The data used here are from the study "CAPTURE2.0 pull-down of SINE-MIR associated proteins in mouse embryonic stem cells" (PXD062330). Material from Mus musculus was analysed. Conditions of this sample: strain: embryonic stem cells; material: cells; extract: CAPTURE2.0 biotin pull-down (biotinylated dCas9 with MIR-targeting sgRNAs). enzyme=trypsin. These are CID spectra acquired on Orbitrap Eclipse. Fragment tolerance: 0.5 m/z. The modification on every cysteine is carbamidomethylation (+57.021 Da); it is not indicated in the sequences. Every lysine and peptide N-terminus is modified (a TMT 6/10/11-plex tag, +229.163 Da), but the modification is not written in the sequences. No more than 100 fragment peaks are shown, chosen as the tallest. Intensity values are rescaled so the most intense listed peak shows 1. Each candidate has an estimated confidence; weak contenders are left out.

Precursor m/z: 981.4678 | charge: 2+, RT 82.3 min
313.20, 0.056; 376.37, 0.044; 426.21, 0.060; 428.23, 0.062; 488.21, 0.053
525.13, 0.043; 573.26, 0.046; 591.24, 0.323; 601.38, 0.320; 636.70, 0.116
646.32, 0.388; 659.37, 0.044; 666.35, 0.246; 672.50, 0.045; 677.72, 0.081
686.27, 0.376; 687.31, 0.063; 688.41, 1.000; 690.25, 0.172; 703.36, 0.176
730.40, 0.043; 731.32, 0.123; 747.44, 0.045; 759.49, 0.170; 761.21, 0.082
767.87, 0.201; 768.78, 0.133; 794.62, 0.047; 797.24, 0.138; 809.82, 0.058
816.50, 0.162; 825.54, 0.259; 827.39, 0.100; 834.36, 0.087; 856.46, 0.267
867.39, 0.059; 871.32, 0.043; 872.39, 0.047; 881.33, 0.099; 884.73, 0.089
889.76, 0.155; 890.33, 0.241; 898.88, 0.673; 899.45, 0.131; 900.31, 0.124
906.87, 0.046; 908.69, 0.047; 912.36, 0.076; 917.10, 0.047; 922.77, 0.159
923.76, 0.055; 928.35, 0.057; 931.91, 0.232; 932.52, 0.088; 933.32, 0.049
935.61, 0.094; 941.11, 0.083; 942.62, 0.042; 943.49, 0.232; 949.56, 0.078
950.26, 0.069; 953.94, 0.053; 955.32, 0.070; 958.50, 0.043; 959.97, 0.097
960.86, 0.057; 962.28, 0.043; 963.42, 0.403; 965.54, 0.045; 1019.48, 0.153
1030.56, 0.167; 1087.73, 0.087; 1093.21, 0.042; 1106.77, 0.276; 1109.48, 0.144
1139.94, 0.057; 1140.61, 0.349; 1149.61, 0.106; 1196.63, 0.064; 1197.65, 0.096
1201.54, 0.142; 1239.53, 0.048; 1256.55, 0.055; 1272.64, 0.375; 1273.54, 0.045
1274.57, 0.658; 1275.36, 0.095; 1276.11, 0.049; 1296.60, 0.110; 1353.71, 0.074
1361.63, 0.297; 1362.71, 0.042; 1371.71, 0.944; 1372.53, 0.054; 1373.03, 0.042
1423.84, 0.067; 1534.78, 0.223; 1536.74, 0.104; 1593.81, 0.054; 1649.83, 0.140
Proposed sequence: EELSPASSGNAVYDFF, 99%
Theoretical neutral mass: 1960.9257 Da
Backbone bonds with an ion: 11 of 15
Observed mass: 1960.921 Da
Cleavage: one end was not made by the enzyme
Peak labels: 313.20 is y2 | 428.23 is y3 | 488.21 is b2 | 591.24 is y4 | 601.38 is b3 | 688.41 is b4 | 690.25 is y5 | 856.46 is b6 | 932.52 is y8 | 943.49 is b7 | 1019.48 is y9 | 1030.56 is b8 | 1201.54 is b10 | 1256.55 is y12-H2O | 1272.64 is b11 | 1273.54 is b11 isotope | 1274.57 is y12 | 1353.71 is b12-H2O | 1361.63 is y13 | 1362.71 is y13 isotope | 1371.71 is b12 | 1372.53 is b12 isotope | 1534.78 is b13 | 1649.83 is b14